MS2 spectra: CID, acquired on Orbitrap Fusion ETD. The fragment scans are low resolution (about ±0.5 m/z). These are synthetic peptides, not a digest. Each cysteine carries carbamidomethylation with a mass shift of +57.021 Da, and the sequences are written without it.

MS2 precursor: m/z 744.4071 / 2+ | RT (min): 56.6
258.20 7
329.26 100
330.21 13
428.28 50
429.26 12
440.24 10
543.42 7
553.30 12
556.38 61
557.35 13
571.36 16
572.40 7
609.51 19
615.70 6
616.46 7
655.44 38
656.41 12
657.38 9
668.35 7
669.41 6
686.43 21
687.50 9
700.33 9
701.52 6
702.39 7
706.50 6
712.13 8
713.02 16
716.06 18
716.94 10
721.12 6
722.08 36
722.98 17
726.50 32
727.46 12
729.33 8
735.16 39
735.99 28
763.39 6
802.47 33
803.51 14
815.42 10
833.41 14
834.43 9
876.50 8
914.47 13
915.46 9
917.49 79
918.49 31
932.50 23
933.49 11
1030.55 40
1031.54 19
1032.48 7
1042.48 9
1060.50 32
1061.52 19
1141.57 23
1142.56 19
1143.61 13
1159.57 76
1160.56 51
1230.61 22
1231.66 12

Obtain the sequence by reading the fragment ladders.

The 2+ precursor at m/z 744.4071 corresponds to a neutral mass of 1486.800 Da.

y series from the C-terminal end, starting value H2O + H+ (19.018):
y(n) 329.26: +310.24 = a gap consistent with F + Y, or M(+15.99) + Y
y(n) 428.28: +99.02 = V
y(n) 556.38: +128.10 = K/Q
y(n) 655.44: +99.06 = V
y(n) 802.47: +147.03 = F
y(n) 917.49: +115.02 = D
y(n) 1030.55: +113.06 = L/I
y(n) 1143.61: +113.06 = L/I
y(n) 1230.61: +87.00 = S
Gap from the last y ion to MH+: 257.20 = a gap consistent with A + W, or C(+57.02) + P, or E + K/Q, or R + T

b ions: N-terminus first, starting mass one proton (1.007):
b2 258.20: +257.19 = a gap consistent with A + W, or C(+57.02) + P, or E + K/Q, or R + T
b(n) 571.36: +313.16 = a gap, not read here
b(n) 686.43: +115.07 = D
b(n) 833.41: +146.98 = F
b(n) 932.50: +99.09 = V
b(n) 1060.50: +128.00 = K/Q
b(n) 1159.57: +99.07 = V
MH+ less water exceeds the last b ion by 310.23, corresponding to a gap consistent with F + Y, or M(+15.99) + Y

These steps get as far as <257.19>SLLDFV(K/Q)V<310.24>, leaving the gaps open. Mass does not tell L from I, so L stands for either.

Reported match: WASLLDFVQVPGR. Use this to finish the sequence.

WA accounts for the 257.19 gap (calc. 257.116).
PGR accounts for the 310.24 gap (calc. 310.175).
The peptide's calculated mass is 1486.793 Da.

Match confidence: secure, 99%
Interpreted peaks: 329.26 (y(3)+ +PGR) | 428.28 (y(4)+ +V) | 556.38 (y(5)+ +Q) | 655.44 (y(6)+ +V) | 802.47 (y(7)+ +F) | 917.49 (y(8)+ +D) | 1030.55 (y(9)+ +L) | 1143.61 (y(10)+ +L) | 1230.61 (y(11)+ +S) | 258.20 (b(2)+ +WA) | 571.36 (b(5)+ +SLL) | 686.43 (b(6)+ +D) | 833.41 (b(7)+ +F) | 932.50 (b(8)+ +V) | 1060.50 (b(9)+ +Q) | 1159.57 (b(10)+ +V) | 440.24 (b(4)-H2O+) | 553.30 (b(5)-H2O+) | 668.35 (b(6)-H2O+) | 815.42 (b(7)-H2O+) | 914.47 (b(8)-H2O+) | 1042.48 (b(9)-H2O+) | 1141.57 (b(10)-H2O+) | 543.42 (a(5)+) | 735.16 (precursor-H2O++) | 429.26 (y(4)+ 13C) | 557.35 (y(5)+ 13C) | 656.41 (y(6)+ 13C) | 687.50 (b(6)+ 13C) | 803.51 (y(7)+ 13C) | 834.43 (b(7)+ 13C) | 915.46 (b(8)-H2O+ 13C) | 918.49 (y(8)+ 13C) | 933.49 (b(8)+ 13C) | 1031.54 (y(9)+ 13C) | 1061.52 (b(9)+ 13C) | 1160.56 (b(10)+ 13C) | 1231.66 (y(11)+ 13C)